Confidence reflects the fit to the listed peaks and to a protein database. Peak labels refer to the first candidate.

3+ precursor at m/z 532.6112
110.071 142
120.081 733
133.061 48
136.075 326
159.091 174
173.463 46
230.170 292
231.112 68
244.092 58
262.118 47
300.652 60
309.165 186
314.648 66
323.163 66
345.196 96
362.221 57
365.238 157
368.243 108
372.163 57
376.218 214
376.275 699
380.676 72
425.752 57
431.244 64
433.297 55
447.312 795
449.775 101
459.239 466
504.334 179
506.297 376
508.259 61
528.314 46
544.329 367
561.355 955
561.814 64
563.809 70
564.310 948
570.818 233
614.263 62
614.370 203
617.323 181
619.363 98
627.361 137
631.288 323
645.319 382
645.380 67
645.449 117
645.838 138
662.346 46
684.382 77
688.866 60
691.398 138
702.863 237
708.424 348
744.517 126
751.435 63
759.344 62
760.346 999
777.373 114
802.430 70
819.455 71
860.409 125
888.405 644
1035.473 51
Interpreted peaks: {"376.275": "y1 +K[+229.1629]", "447.312": "y2 +A", "561.355": "y3 +N", "708.424": "y4 +F", "345.196": "b1 +[+229.1629]-D", "459.239": "b2 +N", "645.319": "b3 +W", "760.346": "b4 +D", "888.405": "b5 +Q", "1035.473": "b6 +F", "544.329": "y3-17", "691.398": "y4-17", "819.455": "y5-17", "431.244": "a2", "617.323": "a3", "860.409": "a5", "244.092": "int(DQ)", "262.118": "int(FN)", "120.081": "imm F", "159.091": "imm W", "230.170": "intact tag"}
Best hit: [+229.1629]-DNWDQFNAK[+229.1629] (99%)
Modifications: a TMT 6/10/11-plex tag on the N-terminus and a TMT 6/10/11-plex tag on K9
Formula: C66[13C]8H108N16[15N]2O21
Precursor mass error: -1.7 ppm
Share of listed intensity explained: 57%
Cleavages seen: 8 of 8
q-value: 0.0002
Protein match: Aminopeptidase (CTHT_0020550, G0S3C8)
Precursor neutral mass: 1594.812 Da
Order taken from the database: none

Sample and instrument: The material is from Thermochaetoides thermophila. Sample details: strain: CGMCC 3.17990; material: mycelium; medium: CCM medium; time: 3 days growth; temperature: 30, 50 and 55 °C mixed in one TMT set; fraction: 15. The proteins underwent trypsin digestion. Mass spectrometer: Q Exactive Plus. Fragmentation method: HCD.